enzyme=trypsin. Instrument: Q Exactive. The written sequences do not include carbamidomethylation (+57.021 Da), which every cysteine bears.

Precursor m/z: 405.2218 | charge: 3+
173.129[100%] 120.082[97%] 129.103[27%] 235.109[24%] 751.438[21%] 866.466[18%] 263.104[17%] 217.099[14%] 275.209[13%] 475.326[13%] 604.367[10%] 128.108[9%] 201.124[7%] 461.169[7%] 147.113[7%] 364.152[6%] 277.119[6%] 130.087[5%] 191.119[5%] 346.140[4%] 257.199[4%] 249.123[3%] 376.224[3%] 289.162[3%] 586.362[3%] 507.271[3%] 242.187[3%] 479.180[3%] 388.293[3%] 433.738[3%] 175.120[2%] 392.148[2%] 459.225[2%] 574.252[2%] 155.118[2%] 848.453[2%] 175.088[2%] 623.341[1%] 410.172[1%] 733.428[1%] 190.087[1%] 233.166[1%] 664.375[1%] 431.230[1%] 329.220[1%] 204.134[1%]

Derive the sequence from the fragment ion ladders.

The precursor ion at m/z 405.2218 carries charge 3+, so its neutral mass is 1212.644 Da.

Reading the y ions from the C-terminus, with water plus a proton (19.018) as the start:
y1 147.113: +128.095 = K
y2 275.209: +128.096 = K
y3 388.293: +113.084 = L/I
y4 475.326: +87.033 = S
y5 604.367: +129.041 = E
y6 751.438: +147.071 = F
y7 866.466: +115.028 = D
From the last y ion up to MH+: 347.18 = a stretch of undetermined residues

The steps fix {347.18}DFESLKK, where a mass stands for residues that they leave open. L = Leu or Ile.

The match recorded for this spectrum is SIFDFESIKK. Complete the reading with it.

347.18 Da is SIF, whose residues add up to 347.185.
Whole peptide: calculated 1212.639 Da, measured 1212.644.

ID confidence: secure
Fragment assignments: 120.082 -> imm. F, 129.103 -> y1-H2O, 130.087 -> y1-NH3, 147.113 -> y1, 173.129 -> a2, 201.124 -> b2, 235.109 -> int. FD-CO, 242.187 -> int. IK, 249.123 -> int. FE-CO, 257.199 -> y2-H2O, 263.104 -> int. FD, 275.209 -> y2, 277.119 -> int. FE, 329.220 -> int. SIK, 346.140 -> int. FES-H2O, 364.152 -> int. FES, 376.224 -> y6++, 388.293 -> y3, 392.148 -> int. DFE, 410.172 -> int. FDF, 433.738 -> y7++, 475.326 -> y4, 479.180 -> int. DFES, 507.271 -> y8++, 586.362 -> y5-H2O, 604.367 -> y5, 733.428 -> y6-H2O, 751.438 -> y6, 848.453 -> y7-H2O, 866.466 -> y7